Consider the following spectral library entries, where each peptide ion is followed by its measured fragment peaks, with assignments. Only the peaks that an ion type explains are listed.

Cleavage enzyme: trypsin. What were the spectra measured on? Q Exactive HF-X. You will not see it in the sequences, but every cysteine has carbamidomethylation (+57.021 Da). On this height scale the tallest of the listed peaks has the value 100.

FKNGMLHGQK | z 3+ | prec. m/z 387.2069
101.071 2 immonium Q
101.108 2 immonium K
104.053 6 immonium M
110.072 21 immonium H
120.081 62 immonium F
129.102 100 y1-H2O
130.086 11 y1-NH3
144.077 2 int(NG-CO)
147.113 14 y1
172.072 6 int(NG)
186.087 2 int(GQ)
195.088 3 int(HG)
235.130 6 y4^2
251.150 2 int(LH)
257.161 2 y2-H2O
258.145 3 y2-NH3
259.144 2 b2-NH3
275.171 2 y2
276.171 2 b2
291.672 2 y5^2
303.112 6 int(NGM)
323.147 3 int(HGQ)
332.192 15 y3
338.183 2 y9^3
439.212 1 int(GMLH)
442.723 7 y8^2
451.242 2 y4-H2O
469.251 14 y4
498.259 2 y9-NH3^2
506.771 6 y9^2
582.335 8 y5
713.377 2 y6
770.396 7 y7
884.441 5 y8
Match probability: 99%

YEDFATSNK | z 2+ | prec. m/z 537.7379
102.055 9 immonium E
120.080 12 immonium F
129.102 37 y1-H2O
130.086 11 y1-NH3
136.075 100 immonium Y
147.112 17 y1
235.107 4 int(DF-CO)
244.128 3 y2-NH3
261.155 9 y2
263.102 5 int(DF)
265.117 43 a2
293.112 13 b2
334.138 5 int(DFA)
348.186 12 y3
408.138 8 b3
449.234 12 y4
520.272 11 y5
667.339 10 y6
764.357 3 y7-H2O
782.365 29 y7
893.395 4 y8-H2O
911.408 10 y8
Match probability: 99%

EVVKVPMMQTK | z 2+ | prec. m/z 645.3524
101.071 4 immonium Q
101.108 4 immonium K
102.055 20 a1
129.102 100 y1-H2O
130.086 27 y1-NH3
147.113 37 y1
201.123 23 a2
211.108 4 b2-H2O
229.118 23 b2
230.150 4 y2-H2O
248.160 6 y2
327.238 4 int(VVK)
328.186 5 b3
488.200 7 int(PMMQ)
507.260 6 y4
537.340 9 b5-H2O
555.350 9 b5
636.347 4 prec-H2O^2
717.342 4 y6-H2O
735.354 56 y6
834.422 19 y7
962.516 11 y8
1061.587 5 y9
Match probability: 99%